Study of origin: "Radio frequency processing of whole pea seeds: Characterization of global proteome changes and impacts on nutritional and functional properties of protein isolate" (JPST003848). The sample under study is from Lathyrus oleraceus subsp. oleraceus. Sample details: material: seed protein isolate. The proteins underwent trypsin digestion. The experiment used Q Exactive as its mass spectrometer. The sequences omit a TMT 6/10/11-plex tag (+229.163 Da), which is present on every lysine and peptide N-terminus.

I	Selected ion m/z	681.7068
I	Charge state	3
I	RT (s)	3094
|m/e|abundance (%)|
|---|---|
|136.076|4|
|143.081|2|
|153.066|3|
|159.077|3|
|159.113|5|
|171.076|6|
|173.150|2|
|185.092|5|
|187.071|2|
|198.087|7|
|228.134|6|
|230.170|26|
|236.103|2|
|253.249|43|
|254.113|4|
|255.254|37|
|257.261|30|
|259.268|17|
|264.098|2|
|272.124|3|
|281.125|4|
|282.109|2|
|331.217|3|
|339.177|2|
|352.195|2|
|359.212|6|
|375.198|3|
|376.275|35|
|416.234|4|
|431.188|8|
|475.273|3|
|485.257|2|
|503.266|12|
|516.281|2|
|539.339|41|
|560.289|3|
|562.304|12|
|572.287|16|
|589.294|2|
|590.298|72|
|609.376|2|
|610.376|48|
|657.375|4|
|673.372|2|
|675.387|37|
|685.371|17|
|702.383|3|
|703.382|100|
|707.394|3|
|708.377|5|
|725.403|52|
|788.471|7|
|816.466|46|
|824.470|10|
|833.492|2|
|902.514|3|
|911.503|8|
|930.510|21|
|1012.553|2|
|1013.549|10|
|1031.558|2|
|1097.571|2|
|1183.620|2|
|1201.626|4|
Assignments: 376.275: y1, 539.339: y2, 610.376: y3, 725.403: y4, 824.470: y5, 911.503: y6, 1012.553: y7, 359.212: b1, 416.234: b2, 503.266: b3, 590.298: b4, 703.382: b5, 816.466: b6, 930.510: b7, 1031.558: b8, 707.394: y4-H2O, 708.377: y4-NH3, 485.257: b3-H2O, 572.287: b4-H2O, 685.371: b5-H2O, 1013.549: b8-H2O, 1201.626: b10-H2O, 331.217: a1, 475.273: a3, 562.304: a4, 675.387: a5, 788.471: a6, 902.514: a7, 159.077: N[Deamidated]A-CO internal, 187.071: N[Deamidated]A internal, 228.134: IN internal, 136.076: imm Y, 230.170: tag ion
Leading candidate: EGSSIINTTSVN[Deamidated]AYK
Reliability: secure, 99%
Modifications: deamidation on N12
Neutral mass: 2042.099 Da
Stretches of unproven order: none